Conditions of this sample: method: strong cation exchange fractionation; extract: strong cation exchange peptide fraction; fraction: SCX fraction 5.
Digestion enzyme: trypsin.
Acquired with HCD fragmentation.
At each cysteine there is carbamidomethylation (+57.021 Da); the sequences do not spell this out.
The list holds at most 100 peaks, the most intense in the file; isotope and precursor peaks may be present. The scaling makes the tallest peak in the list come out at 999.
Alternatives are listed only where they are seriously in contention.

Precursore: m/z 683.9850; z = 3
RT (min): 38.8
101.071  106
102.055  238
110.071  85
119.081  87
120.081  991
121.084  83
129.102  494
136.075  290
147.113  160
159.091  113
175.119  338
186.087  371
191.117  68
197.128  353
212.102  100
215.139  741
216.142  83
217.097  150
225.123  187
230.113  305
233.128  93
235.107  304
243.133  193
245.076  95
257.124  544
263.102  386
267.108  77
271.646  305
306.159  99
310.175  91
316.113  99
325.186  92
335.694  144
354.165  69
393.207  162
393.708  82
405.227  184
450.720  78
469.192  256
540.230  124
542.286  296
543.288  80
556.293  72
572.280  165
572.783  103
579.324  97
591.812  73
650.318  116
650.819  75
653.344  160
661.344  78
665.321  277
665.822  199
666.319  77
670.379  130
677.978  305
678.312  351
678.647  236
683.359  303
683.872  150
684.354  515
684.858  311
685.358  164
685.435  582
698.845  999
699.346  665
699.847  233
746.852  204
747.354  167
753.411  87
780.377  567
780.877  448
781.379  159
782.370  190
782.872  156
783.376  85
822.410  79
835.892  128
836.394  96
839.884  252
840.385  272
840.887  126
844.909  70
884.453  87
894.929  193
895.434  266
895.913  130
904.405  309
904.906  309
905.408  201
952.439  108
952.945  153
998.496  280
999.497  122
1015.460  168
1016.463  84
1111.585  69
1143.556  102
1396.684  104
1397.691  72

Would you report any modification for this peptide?
No, none.

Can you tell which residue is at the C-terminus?
R, arginine.

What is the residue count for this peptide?
Peptide length = 16 residues.

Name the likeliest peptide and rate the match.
{"ELEDAYWKDDDKHVMR": "near certain, 99%"}

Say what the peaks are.
215.14 = a2 | 678.31 = parent-H2O^3 isotope | 175.12 = y1 | 904.41 = y14^2 | 904.91 = y14^2 isotope | 271.65 = y4^2 | 677.98 = parent-H2O^3 | 542.29 = y4 | 136.08 = imm(Y) | 665.32 = y10^2 | 840.39 = y13^2 isotope | 469.19 = b4-H2O | 839.88 = y13^2 | 102.06 = a1 | 678.65 = parent-H2O^3 2nd isotope | 746.85 = y11^2 | 905.41 = y14^2 2nd isotope | 665.82 = y10^2 isotope | 243.13 = b2 | 782.37 = y12^2 | 225.12 = b2-H2O | 405.23 = y3 | 1015.46 = y8 | 747.35 = y11^2 isotope | 572.28 = y9^2 | 393.21 = y6^2 | 782.87 = y12^2 isotope | 952.95 = y15-NH3^2 isotope | 335.69 = y5^2 | 670.38 = y5 | 840.89 = y13^2 2nd isotope | 540.23 = b5-H2O | 159.09 = imm(W) | 952.44 = y15-NH3^2 | 572.78 = y9^2 isotope | 1143.56 = y9 | 316.11 = int EDA | 306.16 = y2 | 110.07 = imm(H) | 783.38 = y12^2 2nd isotope | 1016.46 = y8 isotope | 216.14 = a2 isotope | 393.71 = y6^2 isotope | 543.29 = y4 isotope | 450.72 = y7^2 | 666.32 = y10^2 2nd isotope | 354.17 = b3-H2O